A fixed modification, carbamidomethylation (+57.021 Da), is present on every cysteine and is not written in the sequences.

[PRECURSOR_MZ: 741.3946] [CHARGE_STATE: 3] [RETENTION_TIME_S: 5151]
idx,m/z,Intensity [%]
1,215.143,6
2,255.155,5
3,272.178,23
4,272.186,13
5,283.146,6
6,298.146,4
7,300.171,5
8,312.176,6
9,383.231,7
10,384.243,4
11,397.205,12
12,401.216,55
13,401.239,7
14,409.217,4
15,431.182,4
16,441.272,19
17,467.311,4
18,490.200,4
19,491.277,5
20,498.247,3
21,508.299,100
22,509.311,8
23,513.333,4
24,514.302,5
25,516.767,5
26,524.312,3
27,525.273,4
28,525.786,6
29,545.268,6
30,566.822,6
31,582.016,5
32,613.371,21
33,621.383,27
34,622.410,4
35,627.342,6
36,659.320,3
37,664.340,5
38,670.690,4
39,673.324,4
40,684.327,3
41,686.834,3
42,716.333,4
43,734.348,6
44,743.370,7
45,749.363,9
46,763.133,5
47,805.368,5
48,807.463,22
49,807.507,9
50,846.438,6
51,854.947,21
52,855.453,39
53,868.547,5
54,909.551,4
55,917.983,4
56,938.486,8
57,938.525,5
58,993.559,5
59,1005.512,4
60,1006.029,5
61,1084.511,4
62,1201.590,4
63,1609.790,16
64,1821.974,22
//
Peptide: TLWIVLDSIDQMWLPVHR [99%]
PTMs: none; Calculated monoisotopic mass: 2221.1718 Da; Neutral mass: 2221.162 Da; Order taken from the database: T1-L2, L6-Q11, P15-V16, H17-R18
Fragment matches:
y4: 508.299
b3: 401.216
y14++ 13C: 855.453
y5: 621.383
int. LW-CO: 272.178
y6: 807.463
y15: 1821.974
y14++: 854.947
b5: 613.371
int. IVLD: 441.272
y13: 1609.790
y7: 938.486
y14-NH3++: 846.438
y2: 312.176
b2: 215.143
int. LW: 300.171
b4: 514.302
y4-NH3: 491.277
y8-NH3++: 525.273

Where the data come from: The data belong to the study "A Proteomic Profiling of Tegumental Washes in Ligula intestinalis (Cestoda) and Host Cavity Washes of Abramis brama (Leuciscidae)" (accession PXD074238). Sample details: extract: PBS wash with protease inhibitors. The digest was prepared with trypsin. MS/MS acquired on timsTOF Pro.